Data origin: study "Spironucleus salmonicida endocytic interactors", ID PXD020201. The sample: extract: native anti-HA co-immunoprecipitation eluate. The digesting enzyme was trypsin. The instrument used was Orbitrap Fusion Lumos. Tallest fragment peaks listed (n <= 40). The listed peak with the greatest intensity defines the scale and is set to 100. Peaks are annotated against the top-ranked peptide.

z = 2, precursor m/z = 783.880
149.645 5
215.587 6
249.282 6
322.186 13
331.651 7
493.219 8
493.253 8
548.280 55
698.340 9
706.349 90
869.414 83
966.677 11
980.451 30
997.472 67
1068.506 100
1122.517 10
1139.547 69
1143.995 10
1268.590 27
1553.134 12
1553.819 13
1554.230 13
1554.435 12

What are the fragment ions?
322.186,y2
548.280,y4
706.349,y6
869.414,y7
997.472,y8
1068.506,y9
1139.547,y10
1268.590,y11
698.340,b7
980.451,y8-NH3
1122.517,y10-NH3

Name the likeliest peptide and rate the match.
LGQEAAQYGTPEFR, confident, 99%

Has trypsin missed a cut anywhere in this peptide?
The peptide contains none.

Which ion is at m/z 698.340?
The ion b7 gives the peak at m/z 698.340; it corresponds to the first 7 residues (LGQEAAQ), charge 1+.

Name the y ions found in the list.
y2, y4, y6, y7, y8, y9, y10 and y11.